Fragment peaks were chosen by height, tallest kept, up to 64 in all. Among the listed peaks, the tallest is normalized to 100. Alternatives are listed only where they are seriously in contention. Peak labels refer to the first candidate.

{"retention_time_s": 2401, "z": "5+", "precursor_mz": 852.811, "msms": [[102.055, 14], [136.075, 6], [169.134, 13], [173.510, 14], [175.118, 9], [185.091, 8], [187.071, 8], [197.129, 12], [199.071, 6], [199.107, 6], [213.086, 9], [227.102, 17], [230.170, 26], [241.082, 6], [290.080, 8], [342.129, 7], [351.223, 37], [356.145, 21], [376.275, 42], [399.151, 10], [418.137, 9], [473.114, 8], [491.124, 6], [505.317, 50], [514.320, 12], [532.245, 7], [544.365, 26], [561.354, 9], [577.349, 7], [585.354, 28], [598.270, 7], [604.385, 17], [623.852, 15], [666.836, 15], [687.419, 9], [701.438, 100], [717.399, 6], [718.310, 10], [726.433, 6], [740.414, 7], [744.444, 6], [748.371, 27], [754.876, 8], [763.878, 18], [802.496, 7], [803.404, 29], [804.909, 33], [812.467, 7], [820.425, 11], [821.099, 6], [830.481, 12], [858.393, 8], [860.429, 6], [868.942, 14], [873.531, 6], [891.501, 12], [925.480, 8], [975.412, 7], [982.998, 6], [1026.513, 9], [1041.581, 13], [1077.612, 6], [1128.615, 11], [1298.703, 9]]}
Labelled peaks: 376.275: y1, 505.317: y2, 604.385: y3, 701.438: y4, 351.223: y4(2+), 830.481: y5, 1298.703: y9, 687.419: b4, 744.444: b5, 1041.581: b8, 1128.615: b9, 763.878: b13(2+), 820.425: b14(2+), 812.467: y5-18, 726.433: b5-18, 754.876: b13-18(2+), 102.055: a1, 169.134: int. PV-28, 185.091: int. SP, 187.071: int. EG, 197.129: int. PV, 199.107: int. TP, 213.086: int. PD, 227.102: int. PE, 290.080: int. EC[Carbamidomethyl], 342.129: int. PDE, 356.145: int. PEE, 399.151: int. PDEG, 418.137: int. C[Carbamidomethyl]EQ, 598.270: int. PEELE, 230.170: tag ion
Suggested sequence: EVTK[TMT6plex]GPAESPDEGITTTEGEGEC[Carbamidomethyl]EQTPEELEPVEK[TMT6plex]
Confidence in the match: 90%
Modifications: a TMT 6/10/11-plex tag on K4, carbamidomethylation on C23 and a TMT 6/10/11-plex tag on K35
Monoisotopic mass: 4259.0204 Da
Matched intensity: 58%
Bonds covered: 12 of 34
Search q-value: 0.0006
Order not fixed by the main ion series: E1-K4, P6-E8, P10-G13, T15-T26, P27-L30

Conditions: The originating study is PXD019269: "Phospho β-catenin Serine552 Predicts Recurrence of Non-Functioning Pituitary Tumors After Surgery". The material is from Homo sapiens. Cleaved with trypsin. Mass spectrometer: LTQ Orbitrap. Fragmentation method: HCD.